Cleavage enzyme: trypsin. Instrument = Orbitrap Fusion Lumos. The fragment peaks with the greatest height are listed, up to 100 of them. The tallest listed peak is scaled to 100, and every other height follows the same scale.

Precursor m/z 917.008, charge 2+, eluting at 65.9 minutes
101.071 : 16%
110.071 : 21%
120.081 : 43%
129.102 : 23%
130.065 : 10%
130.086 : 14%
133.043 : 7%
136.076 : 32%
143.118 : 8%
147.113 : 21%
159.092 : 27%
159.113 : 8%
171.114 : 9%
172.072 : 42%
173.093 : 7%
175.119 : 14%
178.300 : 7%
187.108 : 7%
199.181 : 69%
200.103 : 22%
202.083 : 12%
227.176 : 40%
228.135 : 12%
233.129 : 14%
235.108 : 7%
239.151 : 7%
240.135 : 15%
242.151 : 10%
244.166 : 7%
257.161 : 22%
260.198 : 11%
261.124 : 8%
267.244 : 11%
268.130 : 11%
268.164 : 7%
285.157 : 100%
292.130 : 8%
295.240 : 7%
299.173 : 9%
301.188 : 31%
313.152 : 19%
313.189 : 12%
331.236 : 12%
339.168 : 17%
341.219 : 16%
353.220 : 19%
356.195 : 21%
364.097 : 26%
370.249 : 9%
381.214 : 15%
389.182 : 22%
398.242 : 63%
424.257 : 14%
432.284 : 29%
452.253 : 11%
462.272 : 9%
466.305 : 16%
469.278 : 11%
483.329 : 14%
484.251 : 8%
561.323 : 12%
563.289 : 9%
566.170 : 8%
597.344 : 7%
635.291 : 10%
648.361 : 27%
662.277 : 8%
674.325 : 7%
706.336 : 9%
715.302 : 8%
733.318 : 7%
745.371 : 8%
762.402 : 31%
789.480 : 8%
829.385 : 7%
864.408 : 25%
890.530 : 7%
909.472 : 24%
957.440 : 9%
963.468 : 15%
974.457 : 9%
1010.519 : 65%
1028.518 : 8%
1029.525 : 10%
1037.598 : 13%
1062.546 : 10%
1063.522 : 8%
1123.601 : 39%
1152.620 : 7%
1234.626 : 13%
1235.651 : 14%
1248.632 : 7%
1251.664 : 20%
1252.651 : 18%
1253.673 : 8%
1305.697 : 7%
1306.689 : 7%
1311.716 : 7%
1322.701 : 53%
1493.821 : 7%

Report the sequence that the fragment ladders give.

The precursor at m/z 917.008 with charge 2+ has a neutral mass of 1832.001 Da.

Beginning at water plus a proton (19.018), read the y ions from the C-terminus:
y1 147.113: +128.095 = K
y2 260.198: +113.085 = L/I
y3 331.236: +71.038 = A
y4 432.284: +101.048 = T
y5 561.323: +129.039 = E
y6 648.361: +87.038 = S
y7 762.402: +114.041 = N
y8 909.472: +147.070 = F
y9 1010.519: +101.047 = T
y10 1123.601: +113.082 = L/I
y11 1251.664: +128.063 = Q
y12 1322.701: +71.037 = A
Intact peptide (MH+) less the final y ion: 510.31 = a gap that this step does not resolve

b series, N-terminal residue first, counted from a proton (1.007):
b2 227.176: +226.169 = possibly L/I + L/I
b3 341.219: +114.043 = N
b4 398.242: +57.023 = G

From b 398.242, y 1322.701 and the neutral mass: 113.07 = L/I

Combined: {226.169}NGLAQLTFNSETALK. These steps give only the mass of each gap. I and L are not distinguished.

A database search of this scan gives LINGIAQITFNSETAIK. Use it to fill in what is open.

226.169 = LI (calculated 226.168)
Total: 1832.004 Da calculated, 1832.001 Da from the precursor.

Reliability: 0.99
Peak labels: 147.113 -> y1, 260.198 -> y2, 331.236 -> y3, 432.284 -> y4, 561.323 -> y5, 648.361 -> y6, 762.402 -> y7, 909.472 -> y8, 1010.519 -> y9, 1123.601 -> y10, 1251.664 -> y11, 1322.701 -> y12, 227.176 -> b2, 341.219 -> b3, 398.242 -> b4, 129.102 -> y1-H2O, 130.086 -> y1-NH3, 745.371 -> y7-NH3, 1234.626 -> y11-NH3, 381.214 -> b4-NH3, 199.181 -> a2, 370.249 -> a4, 242.151 -> int(GIA), 285.157 -> int(ING), 313.189 -> int(IAQ), 356.195 -> int(NGIA), 101.071 -> imm. Q, 120.081 -> imm. F